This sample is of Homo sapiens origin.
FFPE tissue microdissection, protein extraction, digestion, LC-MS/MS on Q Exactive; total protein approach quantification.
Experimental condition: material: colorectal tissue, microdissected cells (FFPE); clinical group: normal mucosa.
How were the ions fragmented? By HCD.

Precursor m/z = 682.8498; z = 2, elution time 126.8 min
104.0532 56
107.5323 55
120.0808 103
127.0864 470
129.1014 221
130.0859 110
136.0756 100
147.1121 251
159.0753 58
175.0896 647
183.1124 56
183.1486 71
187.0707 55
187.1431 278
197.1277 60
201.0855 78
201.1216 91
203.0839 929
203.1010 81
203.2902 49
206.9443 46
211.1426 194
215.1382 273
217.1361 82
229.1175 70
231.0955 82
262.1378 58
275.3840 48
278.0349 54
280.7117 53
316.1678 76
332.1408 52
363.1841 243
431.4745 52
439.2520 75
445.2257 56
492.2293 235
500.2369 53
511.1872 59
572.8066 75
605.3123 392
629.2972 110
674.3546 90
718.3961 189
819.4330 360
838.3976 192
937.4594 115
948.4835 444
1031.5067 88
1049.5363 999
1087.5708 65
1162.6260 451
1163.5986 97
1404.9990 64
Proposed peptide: AMITETIIETDK, 99%
Calculated monoisotopic mass: 1363.6905 Da
Matched intensity: 71%
Bond coverage: 10 of 11
Order not shown by the fragments: A1-M2
Peak assignments: [(104.0532, "imm(M)"), (129.1014, "y_1-H2O"), (130.0859, "y_1-NH3"), (147.1121, "y_1"), (175.0896, "a_2"), (187.1431, "internal-IT-CO"), (197.1277, "internal-IT-H2O"), (203.0839, "b_2"), (203.1010, "internal-TE-CO"), (215.1382, "internal-IT"), (231.0955, "internal-TE"), (262.1378, "y_2"), (316.1678, "b_3"), (363.1841, "y_3"), (445.2257, "internal-ITET"), (492.2293, "y_4"), (572.8066, "y_10-H2O++"), (605.3123, "y_5"), (629.2972, "b_6-H2O"), (718.3961, "y_6"), (819.4330, "y_7"), (948.4835, "y_8"), (1049.5363, "y_9"), (1162.6260, "y_10")]